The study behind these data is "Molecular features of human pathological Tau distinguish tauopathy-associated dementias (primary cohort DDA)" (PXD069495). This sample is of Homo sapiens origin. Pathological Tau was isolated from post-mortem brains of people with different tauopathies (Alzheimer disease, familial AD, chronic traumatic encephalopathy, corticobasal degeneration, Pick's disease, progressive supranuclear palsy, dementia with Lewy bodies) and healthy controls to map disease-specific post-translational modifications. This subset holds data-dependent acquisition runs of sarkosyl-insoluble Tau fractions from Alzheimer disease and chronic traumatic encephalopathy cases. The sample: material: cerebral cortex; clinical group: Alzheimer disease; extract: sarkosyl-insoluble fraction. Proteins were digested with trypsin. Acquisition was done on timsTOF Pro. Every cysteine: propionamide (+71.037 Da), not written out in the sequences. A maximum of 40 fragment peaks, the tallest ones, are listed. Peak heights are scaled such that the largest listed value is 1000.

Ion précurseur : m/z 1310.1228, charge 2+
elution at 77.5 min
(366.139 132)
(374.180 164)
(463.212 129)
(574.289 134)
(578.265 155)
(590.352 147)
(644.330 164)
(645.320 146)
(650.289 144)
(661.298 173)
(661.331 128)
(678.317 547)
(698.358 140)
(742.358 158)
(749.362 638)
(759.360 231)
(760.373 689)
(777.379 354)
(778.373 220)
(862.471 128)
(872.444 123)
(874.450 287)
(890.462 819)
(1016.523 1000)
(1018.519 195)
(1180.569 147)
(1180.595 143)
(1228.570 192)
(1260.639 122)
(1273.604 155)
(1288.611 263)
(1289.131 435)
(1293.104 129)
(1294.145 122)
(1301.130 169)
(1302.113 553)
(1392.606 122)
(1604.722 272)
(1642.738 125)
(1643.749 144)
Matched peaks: 661.298: y5-NH3; 678.317: b6; 749.362: y6; 759.360: b7-H2O; 777.379: b7; 862.471: a8; 872.444: b8-H2O; 890.462: b8; 1016.523: y9; 1228.570: b23-NH3^2; 1301.130: p-H2O^2
Peptide matches:
1. DLYANTVLSGGTTM(+15.99)YPGIADR(+0.98)MQK 55%
2. DLYANTVLSGGTTM(+15.99)YPGIADRMQ(+0.98)K 30%